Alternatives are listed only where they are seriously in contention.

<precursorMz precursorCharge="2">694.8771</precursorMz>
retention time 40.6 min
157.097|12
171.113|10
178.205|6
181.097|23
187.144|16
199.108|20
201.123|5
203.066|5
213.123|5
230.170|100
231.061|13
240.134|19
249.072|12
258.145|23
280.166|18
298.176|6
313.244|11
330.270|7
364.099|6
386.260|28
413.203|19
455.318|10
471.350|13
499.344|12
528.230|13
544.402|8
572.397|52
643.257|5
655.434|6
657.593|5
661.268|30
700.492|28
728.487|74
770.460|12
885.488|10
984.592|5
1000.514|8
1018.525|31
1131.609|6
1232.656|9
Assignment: GVTIK[TMT6plex]PTVDDD
Chance of being right: 99%
Not ruled out: none found
Molecular formula: C57[13C]4H102N13[15N]O22 | Backbone bonds with an ion: 6 of 10 | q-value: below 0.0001 | Protein: Eukaryotic translation initiation factor 2 subunit 3, X-linked (Eif2s3x, Q9Z0N1) | Position in protein: 462-472 | Stretches of unproven order: G1-V2, P6-V8
Fragment annotation:
249.072  y(2) +DD
364.099  y(3) +D
661.268  y(6) +PTV
1018.525  y(7) +K[TMT6plex]
1131.609  y(8) +I
1232.656  y(9) +T
157.097  b(2) +GV
258.145  b(3) +T
728.487  b(5) +IK[TMT6plex]
231.061  y(2)-H2O
643.257  y(6)-H2O
1000.514  y(7)-H2O
240.134  b(3)-H2O
700.492  a(5)
280.166  PTV-H2O internal
298.176  PTV internal
413.203  PTVD internal
528.230  PTVDD internal
572.397  TIK[TMT6plex] internal
655.434  K[TMT6plex]PTV internal
230.170  whole tag

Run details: Sample source (organism): Mus musculus. Sample conditions: run type: fraction series; material: liver; genotype: Hlcs floxed; time: 24 h fasted; tmt mix: eGFP-injected control and iCre-injected Hlcs liver knockout; fraction: 23. The peptides come from proteins digested with trypsin. Recorded with HCD fragmentation (instrument: Orbitrap Fusion Lumos).